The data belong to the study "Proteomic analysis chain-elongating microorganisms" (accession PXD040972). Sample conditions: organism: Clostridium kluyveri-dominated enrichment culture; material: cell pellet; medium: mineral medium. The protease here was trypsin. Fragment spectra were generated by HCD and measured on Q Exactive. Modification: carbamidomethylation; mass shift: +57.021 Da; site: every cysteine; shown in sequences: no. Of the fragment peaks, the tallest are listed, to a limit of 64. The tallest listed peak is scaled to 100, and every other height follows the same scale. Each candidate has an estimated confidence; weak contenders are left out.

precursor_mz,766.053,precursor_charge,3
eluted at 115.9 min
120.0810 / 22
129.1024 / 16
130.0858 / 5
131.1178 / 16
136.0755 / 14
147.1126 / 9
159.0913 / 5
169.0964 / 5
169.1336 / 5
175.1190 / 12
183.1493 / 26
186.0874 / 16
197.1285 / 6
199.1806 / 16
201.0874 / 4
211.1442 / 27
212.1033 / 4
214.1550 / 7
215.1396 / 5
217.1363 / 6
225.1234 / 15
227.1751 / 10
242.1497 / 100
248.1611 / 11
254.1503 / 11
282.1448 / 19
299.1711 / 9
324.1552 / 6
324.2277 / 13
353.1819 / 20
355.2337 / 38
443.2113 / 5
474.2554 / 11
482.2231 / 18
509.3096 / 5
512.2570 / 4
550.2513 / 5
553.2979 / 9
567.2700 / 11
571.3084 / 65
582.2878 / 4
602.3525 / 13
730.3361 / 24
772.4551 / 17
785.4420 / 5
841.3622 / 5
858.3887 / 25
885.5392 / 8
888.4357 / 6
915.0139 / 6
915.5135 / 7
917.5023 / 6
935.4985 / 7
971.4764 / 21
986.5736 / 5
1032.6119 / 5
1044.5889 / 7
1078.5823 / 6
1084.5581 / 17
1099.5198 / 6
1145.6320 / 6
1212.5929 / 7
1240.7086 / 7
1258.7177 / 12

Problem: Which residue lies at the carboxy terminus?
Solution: Arginine, i.e. R.

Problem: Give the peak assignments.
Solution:
  120.0810 immonium F
  136.0755 immonium Y
  175.1190 y1
  183.1493 a2
  211.1442 b2
  355.2337 int LLQ
  567.2700 y4
  582.2878 b5
  730.3361 y5
  841.3622 y6-NH3
  858.3887 y6
  971.4764 y7
  1084.5581 y8
  1212.5929 b10

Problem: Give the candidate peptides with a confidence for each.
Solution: LPNEQKEEMILLQYFNMR, probability 99%